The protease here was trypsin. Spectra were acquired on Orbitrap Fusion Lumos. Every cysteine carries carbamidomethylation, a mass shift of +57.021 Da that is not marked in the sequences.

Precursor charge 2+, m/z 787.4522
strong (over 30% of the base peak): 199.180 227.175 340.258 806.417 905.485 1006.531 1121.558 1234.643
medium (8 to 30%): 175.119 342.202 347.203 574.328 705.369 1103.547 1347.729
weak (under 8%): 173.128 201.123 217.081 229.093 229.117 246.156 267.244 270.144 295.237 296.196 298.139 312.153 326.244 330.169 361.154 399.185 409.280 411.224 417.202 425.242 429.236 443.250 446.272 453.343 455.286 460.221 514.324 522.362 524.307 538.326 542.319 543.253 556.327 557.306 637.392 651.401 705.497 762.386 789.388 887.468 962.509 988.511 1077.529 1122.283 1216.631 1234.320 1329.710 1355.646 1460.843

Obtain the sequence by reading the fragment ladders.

The precursor is at m/z 787.4522, its charge is 2+, and its neutral mass is 1572.890 Da.

Stepping through the y ions from the C-terminus, beginning from water plus a proton (19.018):
y1 175.119: +156.101 = R
y2 246.156: +71.037 = A
y3 347.203: +101.047 = T
y4 446.272: +99.069 = V
y5 574.328: +128.056 = Q
y6 705.369: +131.041 = M
y7 806.417: +101.048 = T
y8 905.485: +99.068 = V
y9 1006.531: +101.046 = T
y10 1121.558: +115.027 = D
y11 1234.643: +113.085 = L/I
y12 1347.729: +113.086 = L/I
Delta (MH+ - last y): 226.17 = maybe L/I + L/I

b series (read from the N-terminus; start 1.007, a proton):
b2 227.175: +226.168 = maybe L/I + L/I
b3 340.258: +113.083 = L/I
b4 453.343: +113.085 = L/I

From these steps alone: <gap 226.168>LLDTVTMQVTAR. L = Leu or Ile.

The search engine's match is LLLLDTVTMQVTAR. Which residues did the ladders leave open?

226.168 = LL (calculated 226.168)
The whole peptide comes to 1572.891 Da, against 1572.890 measured.

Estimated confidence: 0.99
Fragment assignments: 173.128 (int. TV-28), 175.119 (y1), 199.180 (a2), 201.123 (int. TV), 217.081 (int. DT), 227.175 (b2), 229.117 (int. LD), 246.156 (y2), 340.258 (b3), 342.202 (int. LLD), 347.203 (y3), 361.154 (int. TMQ), 429.236 (int. LDTV), 443.250 (int. LLDT), 446.272 (y4), 453.343 (b4), 455.286 (int. LLLD), 460.221 (int. VTMQ), 557.306 (y5-17), 574.328 (y5), 651.401 (b6-18), 705.369 (y6), 789.388 (y7-17), 806.417 (y7), 887.468 (y8-18), 905.485 (y8), 1006.531 (y9), 1103.547 (y10-18), 1121.558 (y10), 1216.631 (y11-18), 1234.643 (y11), 1329.710 (y12-18), 1347.729 (y12)